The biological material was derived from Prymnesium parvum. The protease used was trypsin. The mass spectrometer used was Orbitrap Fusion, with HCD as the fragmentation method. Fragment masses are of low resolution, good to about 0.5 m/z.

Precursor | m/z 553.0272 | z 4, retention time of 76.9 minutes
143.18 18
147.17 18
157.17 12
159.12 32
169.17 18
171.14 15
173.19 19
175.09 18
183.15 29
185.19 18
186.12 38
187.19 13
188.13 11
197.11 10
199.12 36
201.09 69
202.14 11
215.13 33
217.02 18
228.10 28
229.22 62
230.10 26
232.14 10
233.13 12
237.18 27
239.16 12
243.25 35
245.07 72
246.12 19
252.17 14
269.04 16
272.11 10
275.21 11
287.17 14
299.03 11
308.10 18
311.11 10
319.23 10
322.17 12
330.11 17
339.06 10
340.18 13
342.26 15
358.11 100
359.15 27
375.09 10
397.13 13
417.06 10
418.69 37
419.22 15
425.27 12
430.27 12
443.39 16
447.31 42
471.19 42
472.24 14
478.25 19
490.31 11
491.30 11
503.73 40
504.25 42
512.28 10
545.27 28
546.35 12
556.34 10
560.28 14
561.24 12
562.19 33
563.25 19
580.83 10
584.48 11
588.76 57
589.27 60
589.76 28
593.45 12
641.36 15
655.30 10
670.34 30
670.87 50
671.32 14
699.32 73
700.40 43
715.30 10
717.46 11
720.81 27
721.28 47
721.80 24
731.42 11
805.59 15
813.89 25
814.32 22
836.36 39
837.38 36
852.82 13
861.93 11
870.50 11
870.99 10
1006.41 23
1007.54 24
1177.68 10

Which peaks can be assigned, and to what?
  175.09 y1 +R
  232.14 y2 +G
  319.23 y3 +S
  447.31 y4 +Q
  562.19 y5 +D
  699.32 y6 +H
  836.36 y7 +H
  418.69 y7^2+
  1006.41 y9 +GL
  503.73 y9^2+
  560.28 y10^2+ +I
  589.27 y11^2+ +G
  670.34 y12^2+ +Y
  721.28 y13^2+ +T
  813.89 y15^2+ +GQ
  229.22 b2 +LD
  358.11 b3 +E
  471.19 b4 +L
  641.36 b6 +LG
  340.18 b3-H2O
  201.09 a2
  330.11 a3
  556.34 a5
  359.15 b3 isotope
  472.24 b4 isotope
  700.40 y6 isotope

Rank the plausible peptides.
1. LDELLGQTYGIGLHHDQSGR (0.99)

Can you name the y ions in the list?
y1, y2, y3, y4, y5, y6, y7, y9, y10, y11, y12, y13 and y15.

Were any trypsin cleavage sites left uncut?
No, none.